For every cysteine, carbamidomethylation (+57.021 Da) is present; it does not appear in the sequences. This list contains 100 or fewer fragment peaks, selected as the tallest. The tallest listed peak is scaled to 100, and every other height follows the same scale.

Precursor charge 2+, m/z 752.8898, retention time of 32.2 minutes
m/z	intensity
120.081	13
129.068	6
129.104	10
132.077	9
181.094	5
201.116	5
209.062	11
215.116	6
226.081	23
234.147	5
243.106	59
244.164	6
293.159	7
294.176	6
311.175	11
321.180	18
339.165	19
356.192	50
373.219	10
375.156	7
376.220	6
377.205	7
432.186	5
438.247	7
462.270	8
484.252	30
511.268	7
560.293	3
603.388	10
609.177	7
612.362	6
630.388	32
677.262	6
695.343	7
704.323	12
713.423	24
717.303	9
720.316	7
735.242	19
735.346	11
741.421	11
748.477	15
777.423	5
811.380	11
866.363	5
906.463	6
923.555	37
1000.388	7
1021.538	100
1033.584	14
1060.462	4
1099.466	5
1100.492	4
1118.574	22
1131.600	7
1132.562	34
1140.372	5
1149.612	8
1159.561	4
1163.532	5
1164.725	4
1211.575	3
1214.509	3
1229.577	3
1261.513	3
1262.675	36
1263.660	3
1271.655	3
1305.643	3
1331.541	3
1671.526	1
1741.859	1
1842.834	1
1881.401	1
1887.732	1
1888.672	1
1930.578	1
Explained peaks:
- y2 +SK, 234.147
- y3 +S, 321.180
- y6 +PVL, 630.388
- y9 +PLT[Phospho], 1021.538
- y9 2+, 511.268
- y10 +Q, 1149.612
- y11 +I, 1262.675
- b2 +NQ, 243.106
- b3 +I, 356.192
- b4 +Q, 484.252
- b11, 1271.655
- y1-H2O, 129.104
- y6-H2O, 612.362
- y7-H3PO4, 713.423
- y8-H2O, 906.463
- y9-H3PO4, 923.555
- y10-H2O, 1131.600
- y10-NH3, 1132.562
- b2-NH3, 226.081
- b3-NH3, 339.165
- b7-H3PO4, 777.423
- a2, 215.116
Candidate peptides: {"NQIQPLT[Phospho]PVLSSK": "very strong"}
Modifications: phosphorylation on T7 | Molecular formula: C63H110N17O23P | Bonds covered: 6 of 12 | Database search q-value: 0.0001 | Residues whose order the peaks leave open: N1-Q2, P5-T7, P8-L10, S12-K13

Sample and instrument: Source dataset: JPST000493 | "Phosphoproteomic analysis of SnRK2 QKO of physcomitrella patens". The study looks for phosphoproteins that act downstream of SnRK2 protein kinases in abscisic acid (ABA) signalling in the moss Physcomitrella patens. Phosphoproteomes of a SnRK2 quadruple knockout mutant were measured by label-free LC-MS/MS, presumably alongside wild type. Conditions of this sample: organism: Physcomitrella patens. Proteolysis was carried out with trypsin. Measurements were performed with TripleTOF 5600 as the instrument.